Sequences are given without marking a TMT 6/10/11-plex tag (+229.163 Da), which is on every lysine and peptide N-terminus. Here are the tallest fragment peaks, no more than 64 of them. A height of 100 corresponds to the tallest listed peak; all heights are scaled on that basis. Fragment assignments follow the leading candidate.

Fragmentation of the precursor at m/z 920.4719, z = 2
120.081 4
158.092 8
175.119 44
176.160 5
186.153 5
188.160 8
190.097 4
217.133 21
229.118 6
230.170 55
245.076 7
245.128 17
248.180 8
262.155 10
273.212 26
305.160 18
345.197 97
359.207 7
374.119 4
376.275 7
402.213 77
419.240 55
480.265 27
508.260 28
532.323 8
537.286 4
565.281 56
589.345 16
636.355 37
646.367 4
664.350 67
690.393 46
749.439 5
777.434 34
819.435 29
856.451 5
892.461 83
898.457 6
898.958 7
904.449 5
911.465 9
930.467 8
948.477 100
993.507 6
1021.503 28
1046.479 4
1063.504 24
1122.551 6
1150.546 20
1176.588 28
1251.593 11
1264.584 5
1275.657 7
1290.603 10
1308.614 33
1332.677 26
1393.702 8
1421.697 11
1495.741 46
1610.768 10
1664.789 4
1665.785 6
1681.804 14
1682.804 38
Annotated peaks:
y1 175.119
y3 419.240
y4 532.323
y5 589.345
y6 690.393
y7 819.435
y8 948.477
y9 1063.504
y10 1176.588
y11 1275.657
y12 1332.677
y13 1495.741
b1 345.197
b2 508.260
b3 565.281
b4 664.350
b5 777.434
b6 892.461
b7 1021.503
b8 1150.546
b9 1251.593
b10 1308.614
b11 1421.697
y1-NH3 158.092
y2-NH3 305.160
y3-NH3 402.213
y8-H2O 930.467
y9-NH3 1046.479
b10-H2O 1290.603
a2 480.265
a3 537.286
a4 636.355
a5 749.439
a7 993.507
a8 1122.551
a11 1393.702
precursor-H2O 2+ 911.465
internal PF-CO 217.133
internal LD 229.118
internal DE 245.076
internal PF 245.128
internal DEE 374.119
F immonium 120.081
intact tag 230.170
Match: DYGVLDEETGIPFR (confident)
Formula: C80[13C]4H127N18[15N]O27; Precursor error: +2.1 ppm; Bond coverage: 12 of 13; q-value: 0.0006; Measured neutral mass: 1838.929 Da; Order not fixed by the main ion series: P12-F13

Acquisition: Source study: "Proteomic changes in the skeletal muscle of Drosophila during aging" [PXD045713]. The sample was obtained from Drosophila melanogaster. The sample: run type: fraction series; strain: w1118; material: thorax (skeletal muscle), male; mixed conditions: age 1 week and 8 weeks; fraction: 7. The digest was prepared with trypsin. Note that the data were acquired on Orbitrap Fusion with HCD fragmentation.